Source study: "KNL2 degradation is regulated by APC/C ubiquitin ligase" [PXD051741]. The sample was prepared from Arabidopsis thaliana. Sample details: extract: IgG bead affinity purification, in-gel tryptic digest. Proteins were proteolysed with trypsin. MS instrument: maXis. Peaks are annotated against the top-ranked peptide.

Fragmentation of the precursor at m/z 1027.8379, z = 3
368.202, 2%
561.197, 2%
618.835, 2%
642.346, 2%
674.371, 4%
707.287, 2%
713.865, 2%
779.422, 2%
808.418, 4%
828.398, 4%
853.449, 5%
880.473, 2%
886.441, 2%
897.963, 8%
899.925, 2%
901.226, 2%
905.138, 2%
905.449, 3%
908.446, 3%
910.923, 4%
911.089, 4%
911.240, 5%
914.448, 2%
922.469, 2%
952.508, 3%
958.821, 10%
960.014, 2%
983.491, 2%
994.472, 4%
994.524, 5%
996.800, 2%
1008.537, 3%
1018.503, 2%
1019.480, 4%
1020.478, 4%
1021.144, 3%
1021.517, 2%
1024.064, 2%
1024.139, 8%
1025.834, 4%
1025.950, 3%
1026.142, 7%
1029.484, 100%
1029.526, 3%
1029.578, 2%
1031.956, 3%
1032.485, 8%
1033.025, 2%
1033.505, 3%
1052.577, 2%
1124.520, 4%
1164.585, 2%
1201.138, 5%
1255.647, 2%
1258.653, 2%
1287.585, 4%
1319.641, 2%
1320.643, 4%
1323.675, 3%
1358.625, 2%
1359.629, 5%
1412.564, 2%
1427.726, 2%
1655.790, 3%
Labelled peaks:
808.418 → y_8
922.469 → y_9
1124.520 → y_11
1287.585 → y_12
1358.625 → y_13
1655.790 → y_16
828.398 → y_16(2+)
1319.641 → y_26(2+)
642.346 → b_6
952.508 → b_10
1019.480 → y_10-H2O
1020.478 → y_10-H2O M+1
Proposed sequence: TTLQPTPAAAVDM[+15.9949]LPTVAYSDNPSTSFAAK (prob. 0.90)
PTMs: oxidation on M13; Chemical formula: C135H213N33O47S; Share of listed intensity explained: 13%; Bonds covered: 9 of 29; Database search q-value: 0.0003